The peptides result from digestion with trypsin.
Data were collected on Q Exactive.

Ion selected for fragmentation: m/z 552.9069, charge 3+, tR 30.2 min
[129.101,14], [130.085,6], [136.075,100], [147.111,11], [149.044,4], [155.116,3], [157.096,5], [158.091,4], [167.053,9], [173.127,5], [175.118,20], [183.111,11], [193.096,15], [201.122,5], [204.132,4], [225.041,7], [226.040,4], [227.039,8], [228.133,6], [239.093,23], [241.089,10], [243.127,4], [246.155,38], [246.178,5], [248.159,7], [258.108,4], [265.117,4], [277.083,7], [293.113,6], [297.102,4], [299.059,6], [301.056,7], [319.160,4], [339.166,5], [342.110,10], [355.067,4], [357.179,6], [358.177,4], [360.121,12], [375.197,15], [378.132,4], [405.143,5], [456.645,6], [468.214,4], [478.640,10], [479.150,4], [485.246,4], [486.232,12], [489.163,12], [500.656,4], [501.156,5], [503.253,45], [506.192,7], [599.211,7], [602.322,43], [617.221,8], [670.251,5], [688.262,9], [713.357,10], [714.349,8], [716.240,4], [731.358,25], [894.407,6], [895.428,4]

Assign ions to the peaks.
136.075  Imm-Y
158.091  y1-NH3
175.118  y1
228.133  internal VQ
243.127  y4-H2O++
246.155  y2
258.108  internal EQ
265.117  internal YE-CO
277.083  internal M[Oxidation]E
293.113  internal YE
357.179  y6-H2O++
360.121  b3-H2O
375.197  y3
378.132  b3
405.143  internal M[Oxidation]EQ
485.246  y4-H2O
486.232  y4-NH3
489.163  b4-H2O
503.253  y4
506.192  internal TM[Oxidation]EQ
602.322  y5
617.221  b5-H2O
688.262  b6-H2O
713.357  y6-H2O
731.358  y6

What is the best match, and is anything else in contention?
ETM[Oxidation]EQAGYEVQEAR, probability 0.99

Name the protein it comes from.
Signal transduction response regulator, receiver domain (NITMOv2_0172, A0A0K2G7M4), residues 19 to 32.

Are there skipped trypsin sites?
None present.

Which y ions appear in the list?
y1, y2, y3, y4, y5 and y6.

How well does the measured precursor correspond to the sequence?
Error -6.5 ppm vs. calculated m/z 552.9105.